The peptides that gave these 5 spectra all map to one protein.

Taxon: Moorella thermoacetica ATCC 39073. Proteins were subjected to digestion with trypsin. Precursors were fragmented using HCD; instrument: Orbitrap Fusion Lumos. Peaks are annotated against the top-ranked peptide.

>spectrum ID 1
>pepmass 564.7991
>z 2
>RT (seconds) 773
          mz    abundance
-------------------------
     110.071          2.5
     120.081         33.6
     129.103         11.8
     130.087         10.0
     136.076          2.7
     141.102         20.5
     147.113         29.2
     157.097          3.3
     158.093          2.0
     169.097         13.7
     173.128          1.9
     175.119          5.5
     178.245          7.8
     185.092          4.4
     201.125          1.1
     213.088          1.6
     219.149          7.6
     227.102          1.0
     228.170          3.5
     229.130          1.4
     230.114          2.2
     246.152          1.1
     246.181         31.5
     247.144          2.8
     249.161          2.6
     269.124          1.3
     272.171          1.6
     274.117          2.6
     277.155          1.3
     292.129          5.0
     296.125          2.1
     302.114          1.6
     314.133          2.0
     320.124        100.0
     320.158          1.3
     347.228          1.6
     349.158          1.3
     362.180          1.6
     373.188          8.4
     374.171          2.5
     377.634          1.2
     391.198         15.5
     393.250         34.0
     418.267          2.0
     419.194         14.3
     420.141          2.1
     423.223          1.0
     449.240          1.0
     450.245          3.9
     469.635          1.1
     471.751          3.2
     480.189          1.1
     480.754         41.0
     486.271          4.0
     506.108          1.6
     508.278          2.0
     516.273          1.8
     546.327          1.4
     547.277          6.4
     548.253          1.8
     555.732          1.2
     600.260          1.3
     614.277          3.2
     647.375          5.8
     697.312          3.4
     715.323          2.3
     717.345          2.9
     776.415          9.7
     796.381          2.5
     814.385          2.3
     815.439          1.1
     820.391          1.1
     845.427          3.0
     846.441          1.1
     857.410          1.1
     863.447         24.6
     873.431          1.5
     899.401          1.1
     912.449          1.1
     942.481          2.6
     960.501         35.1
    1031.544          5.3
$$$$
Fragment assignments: 147.11: y(1); 246.18: y(2); 347.23: y(3); 418.27: y(4); 546.33: y(5); 647.38: y(6); 776.42: y(7); 863.45: y(8); 960.50: y(9); 480.75: y(9)++; 1031.54: y(10); 516.27: y(10)++; 169.10: b(2); 129.10: y(1)-H2O; 130.09: y(1)-NH3; 228.17: y(2)-H2O; 423.22: y(8)-H2O++; 471.75: y(9)-H2O++; 141.10: a(2); 157.10: internal PS-CO; 173.13: internal TV-CO; 185.09: internal PS; 201.13: internal TV; 230.11: internal TQ; 296.13: internal PSE-H2O; 314.13: internal PSE; 614.28: internal PSETQA
Best match: PAPSETQATVK, 0.99

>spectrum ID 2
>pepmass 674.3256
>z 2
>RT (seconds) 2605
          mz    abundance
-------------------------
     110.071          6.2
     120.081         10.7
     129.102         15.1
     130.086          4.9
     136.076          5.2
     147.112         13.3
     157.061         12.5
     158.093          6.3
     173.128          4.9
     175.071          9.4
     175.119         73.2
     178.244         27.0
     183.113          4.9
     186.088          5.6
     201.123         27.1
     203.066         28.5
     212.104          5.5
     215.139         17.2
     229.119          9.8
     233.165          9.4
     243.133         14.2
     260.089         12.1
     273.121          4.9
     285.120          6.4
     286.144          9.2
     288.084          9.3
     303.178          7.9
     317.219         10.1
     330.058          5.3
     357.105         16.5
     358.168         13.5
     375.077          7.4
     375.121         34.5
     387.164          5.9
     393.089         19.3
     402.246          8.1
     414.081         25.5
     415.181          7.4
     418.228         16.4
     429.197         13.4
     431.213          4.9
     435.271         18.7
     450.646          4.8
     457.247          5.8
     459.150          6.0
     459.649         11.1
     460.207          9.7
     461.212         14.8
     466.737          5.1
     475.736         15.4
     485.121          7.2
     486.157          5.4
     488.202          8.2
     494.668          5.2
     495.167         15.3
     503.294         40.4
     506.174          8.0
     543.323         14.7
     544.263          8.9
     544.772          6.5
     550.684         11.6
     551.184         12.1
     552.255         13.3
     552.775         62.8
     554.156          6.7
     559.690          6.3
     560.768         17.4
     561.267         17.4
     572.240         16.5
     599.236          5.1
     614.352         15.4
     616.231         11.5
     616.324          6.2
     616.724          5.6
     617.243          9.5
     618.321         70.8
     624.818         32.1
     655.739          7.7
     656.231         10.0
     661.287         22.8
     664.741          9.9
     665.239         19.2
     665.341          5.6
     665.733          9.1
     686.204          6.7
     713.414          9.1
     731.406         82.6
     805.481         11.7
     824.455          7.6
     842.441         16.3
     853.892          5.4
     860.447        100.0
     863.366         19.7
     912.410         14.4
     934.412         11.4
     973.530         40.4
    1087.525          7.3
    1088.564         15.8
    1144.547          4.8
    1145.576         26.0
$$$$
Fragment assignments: 175.12: y(1); 303.18: y(2); 402.25: y(3); 503.29: y(4); 618.32: y(5); 731.41: y(6); 860.45: y(7); 973.53: y(8); 1088.56: y(9); 1145.58: y(10); 203.07: b(2); 260.09: b(3); 488.20: b(5); 617.24: b(6); 158.09: y(1)-NH3; 842.44: y(7)-H2O; 357.11: b(4)-H2O; 599.24: b(6)-H2O; 175.07: a(2); 460.21: a(5); 173.13: internal TV-CO; 183.11: internal TV-H2O; 201.12: internal TV; 215.14: internal LE-CO; 229.12: internal DL; 243.13: internal LE; 288.08: internal DGD; 415.18: internal GDLE
Best match: SDGDLEIDTVQR, 0.99

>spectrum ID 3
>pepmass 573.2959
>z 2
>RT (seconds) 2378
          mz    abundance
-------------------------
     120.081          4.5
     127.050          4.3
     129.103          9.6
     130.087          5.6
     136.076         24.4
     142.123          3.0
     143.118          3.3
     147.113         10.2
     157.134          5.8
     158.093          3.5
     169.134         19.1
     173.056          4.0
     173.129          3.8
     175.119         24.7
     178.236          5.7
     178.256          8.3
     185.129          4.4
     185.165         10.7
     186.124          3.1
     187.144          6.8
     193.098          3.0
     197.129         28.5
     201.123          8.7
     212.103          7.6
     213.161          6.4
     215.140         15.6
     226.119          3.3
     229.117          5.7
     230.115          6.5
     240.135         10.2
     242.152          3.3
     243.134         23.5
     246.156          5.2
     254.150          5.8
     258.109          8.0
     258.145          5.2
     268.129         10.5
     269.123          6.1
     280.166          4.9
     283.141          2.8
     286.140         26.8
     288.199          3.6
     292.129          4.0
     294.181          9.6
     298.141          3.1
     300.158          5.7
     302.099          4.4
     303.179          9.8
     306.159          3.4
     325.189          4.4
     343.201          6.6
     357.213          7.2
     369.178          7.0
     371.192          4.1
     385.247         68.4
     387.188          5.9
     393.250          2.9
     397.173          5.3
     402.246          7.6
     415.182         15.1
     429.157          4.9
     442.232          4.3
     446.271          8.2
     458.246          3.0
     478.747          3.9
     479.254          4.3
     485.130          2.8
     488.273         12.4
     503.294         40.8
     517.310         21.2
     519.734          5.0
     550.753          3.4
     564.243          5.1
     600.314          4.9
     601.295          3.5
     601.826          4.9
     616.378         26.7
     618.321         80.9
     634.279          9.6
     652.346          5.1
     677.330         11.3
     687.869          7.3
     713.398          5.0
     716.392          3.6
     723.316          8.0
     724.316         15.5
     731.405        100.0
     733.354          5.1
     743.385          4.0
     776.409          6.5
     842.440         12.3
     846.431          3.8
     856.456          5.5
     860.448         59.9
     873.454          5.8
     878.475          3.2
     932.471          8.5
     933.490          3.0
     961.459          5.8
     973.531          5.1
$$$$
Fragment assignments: 175.12: y(1); 303.18: y(2); 402.25: y(3); 503.29: y(4); 618.32: y(5); 731.41: y(6); 860.45: y(7); 973.53: y(8); 173.06: b(2); 286.14: b(3); 415.18: b(4); 158.09: y(1)-NH3; 600.31: y(5)-H2O; 601.30: y(5)-NH3; 713.40: y(6)-H2O; 842.44: y(7)-H2O; 268.13: b(3)-H2O; 397.17: b(4)-H2O; 258.15: a(3); 387.19: a(4)
Best match: GDLEIDTVQR, 0.99

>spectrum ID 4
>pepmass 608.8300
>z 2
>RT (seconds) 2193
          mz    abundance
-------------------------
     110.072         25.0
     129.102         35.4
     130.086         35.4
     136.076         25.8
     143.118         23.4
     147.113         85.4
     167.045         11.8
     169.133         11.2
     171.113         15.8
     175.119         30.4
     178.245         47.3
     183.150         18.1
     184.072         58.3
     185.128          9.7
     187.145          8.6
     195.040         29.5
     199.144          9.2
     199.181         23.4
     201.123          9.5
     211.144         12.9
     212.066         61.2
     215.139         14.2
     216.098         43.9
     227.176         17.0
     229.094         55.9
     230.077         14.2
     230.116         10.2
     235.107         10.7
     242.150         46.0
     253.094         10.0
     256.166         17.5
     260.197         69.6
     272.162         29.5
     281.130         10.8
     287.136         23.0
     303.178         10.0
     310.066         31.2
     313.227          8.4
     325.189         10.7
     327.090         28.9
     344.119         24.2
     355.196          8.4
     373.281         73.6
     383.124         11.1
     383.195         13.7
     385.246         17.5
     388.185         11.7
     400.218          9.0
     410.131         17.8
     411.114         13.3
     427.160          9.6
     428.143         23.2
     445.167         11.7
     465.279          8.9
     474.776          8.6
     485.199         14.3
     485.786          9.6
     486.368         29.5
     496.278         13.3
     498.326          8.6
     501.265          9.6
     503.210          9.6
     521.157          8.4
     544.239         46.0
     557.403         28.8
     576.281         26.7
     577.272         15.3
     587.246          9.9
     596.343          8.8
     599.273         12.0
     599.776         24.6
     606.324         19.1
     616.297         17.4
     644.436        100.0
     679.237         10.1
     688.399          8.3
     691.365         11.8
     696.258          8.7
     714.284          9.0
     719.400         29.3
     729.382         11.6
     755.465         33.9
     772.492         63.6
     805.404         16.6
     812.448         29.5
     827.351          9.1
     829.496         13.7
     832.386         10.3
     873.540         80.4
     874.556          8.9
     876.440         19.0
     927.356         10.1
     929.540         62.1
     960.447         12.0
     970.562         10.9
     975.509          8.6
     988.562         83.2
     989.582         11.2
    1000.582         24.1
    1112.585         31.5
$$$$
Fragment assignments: 147.11: y(1); 260.20: y(2); 373.28: y(3); 486.37: y(4); 557.40: y(5); 644.44: y(6); 772.49: y(7); 873.54: y(8); 988.56: y(9); 229.09: b(2); 344.12: b(3); 445.17: b(4); 129.10: y(1)-H2O; 130.09: y(1)-NH3; 755.47: y(7)-NH3; 970.56: y(9)-H2O; 485.79: y(9)-H2O++; 212.07: b(2)-NH3; 327.09: b(3)-NH3; 427.16: b(4)-H2O; 428.14: b(4)-NH3; 827.35: b(8)-NH3; 272.16: internal SAI; 287.14: internal QSA; 385.25: internal SAIL; 388.19: internal TQSA; 400.22: internal QSAI
Best match: NNDTQSAILLK, 0.99

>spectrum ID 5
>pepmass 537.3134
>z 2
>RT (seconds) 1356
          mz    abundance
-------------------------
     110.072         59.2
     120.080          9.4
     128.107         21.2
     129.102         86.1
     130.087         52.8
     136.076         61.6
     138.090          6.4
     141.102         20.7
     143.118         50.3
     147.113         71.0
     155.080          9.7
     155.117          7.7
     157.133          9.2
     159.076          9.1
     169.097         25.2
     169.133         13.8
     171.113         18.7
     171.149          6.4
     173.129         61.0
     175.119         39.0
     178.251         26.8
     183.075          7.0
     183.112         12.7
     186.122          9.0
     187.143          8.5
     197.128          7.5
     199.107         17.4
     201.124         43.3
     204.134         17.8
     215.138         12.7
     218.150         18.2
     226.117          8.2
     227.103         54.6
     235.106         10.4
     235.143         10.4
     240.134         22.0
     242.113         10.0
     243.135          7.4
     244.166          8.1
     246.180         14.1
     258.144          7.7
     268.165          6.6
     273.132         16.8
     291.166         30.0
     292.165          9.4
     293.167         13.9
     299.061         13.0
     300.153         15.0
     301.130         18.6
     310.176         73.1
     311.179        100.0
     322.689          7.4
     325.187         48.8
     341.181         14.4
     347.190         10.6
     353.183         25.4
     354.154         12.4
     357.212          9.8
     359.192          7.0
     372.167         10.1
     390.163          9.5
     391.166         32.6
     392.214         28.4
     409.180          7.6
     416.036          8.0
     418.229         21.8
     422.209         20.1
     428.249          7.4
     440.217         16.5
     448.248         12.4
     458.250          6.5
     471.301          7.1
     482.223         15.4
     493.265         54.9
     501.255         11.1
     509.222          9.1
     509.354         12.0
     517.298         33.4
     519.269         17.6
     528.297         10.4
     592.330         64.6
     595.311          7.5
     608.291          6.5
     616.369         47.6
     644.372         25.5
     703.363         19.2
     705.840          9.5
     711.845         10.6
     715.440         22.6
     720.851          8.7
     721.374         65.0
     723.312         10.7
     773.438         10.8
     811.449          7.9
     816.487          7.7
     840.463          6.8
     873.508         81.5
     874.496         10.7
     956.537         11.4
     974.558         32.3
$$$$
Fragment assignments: 147.11: y(1); 218.15: y(2); 347.19: y(3); 418.23: y(4); 517.30: y(5); 616.37: y(6); 715.44: y(7); 816.49: y(8); 873.51: y(9); 974.56: y(10); 201.12: b(2); 258.14: b(3); 359.19: b(4); 129.10: y(1)-H2O; 130.09: y(1)-NH3; 428.25: y(9)-H2O++; 956.54: y(10)-H2O; 183.11: b(2)-H2O; 240.13: b(3)-H2O; 341.18: b(4)-H2O; 173.13: a(2); 300.15: internal VAE; 357.21: internal GTVV
Best match: VTGTVVVAEAK, 0.99

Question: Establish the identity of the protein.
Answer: Copper amine oxidase-like protein (Moth_2343, Q2RG10).

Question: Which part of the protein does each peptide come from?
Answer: VTGTVVVAEAK (445-455), SDGDLEIDTVQR (534-545), GDLEIDTVQR (536-545), PAPSETQATVK (619-629), NNDTQSAILLK (678-688).

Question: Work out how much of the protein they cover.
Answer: 45 of 751 residues covered (6%).